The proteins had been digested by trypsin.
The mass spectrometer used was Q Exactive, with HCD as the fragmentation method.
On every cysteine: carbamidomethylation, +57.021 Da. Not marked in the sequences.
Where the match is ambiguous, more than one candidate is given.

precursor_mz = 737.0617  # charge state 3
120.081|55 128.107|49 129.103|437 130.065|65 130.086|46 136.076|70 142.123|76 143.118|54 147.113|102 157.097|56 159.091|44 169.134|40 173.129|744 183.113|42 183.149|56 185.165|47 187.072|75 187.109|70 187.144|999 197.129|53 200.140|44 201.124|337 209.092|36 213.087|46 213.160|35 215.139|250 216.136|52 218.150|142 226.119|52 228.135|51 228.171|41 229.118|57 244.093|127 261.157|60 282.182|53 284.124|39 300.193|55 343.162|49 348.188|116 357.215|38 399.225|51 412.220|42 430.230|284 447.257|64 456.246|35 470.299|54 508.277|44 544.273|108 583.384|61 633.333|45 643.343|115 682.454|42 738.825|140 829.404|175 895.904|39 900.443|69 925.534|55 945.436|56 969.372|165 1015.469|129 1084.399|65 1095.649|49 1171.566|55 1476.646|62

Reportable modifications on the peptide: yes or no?
No modifications to list.

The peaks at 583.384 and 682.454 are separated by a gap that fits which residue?
It works out to 99.070, which fits valine (V) (residue mass 99.068).

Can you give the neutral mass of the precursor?
The neutral mass is 2208.163 Da, from (m/z − 1.00728) × 3.

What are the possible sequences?
1. VKEIIVDQLGVDAGEVNPDAK	very high

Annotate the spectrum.
147.113  y1
218.150  y2
430.230  y4
544.273  y5
643.343  y6
829.404  y8
900.443  y9
1015.469  y10
1171.566  y12
228.171  b2
357.215  b3
470.299  b4
583.384  b5
682.454  b6
925.534  b8
1095.649  b10
129.103  y1-H2O
130.086  y1-NH3
200.140  y2-H2O
201.124  y2-NH3
412.220  y4-H2O
244.093  internal DAG
284.124  internal PDA
343.162  internal VDQ
456.246  internal IVDQ

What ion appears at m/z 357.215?
m/z 357.215 is b3: the first 3 residues (VKE), charge 1+.

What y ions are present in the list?
y1, y2, y4, y5, y6, y8, y9, y10 and y12.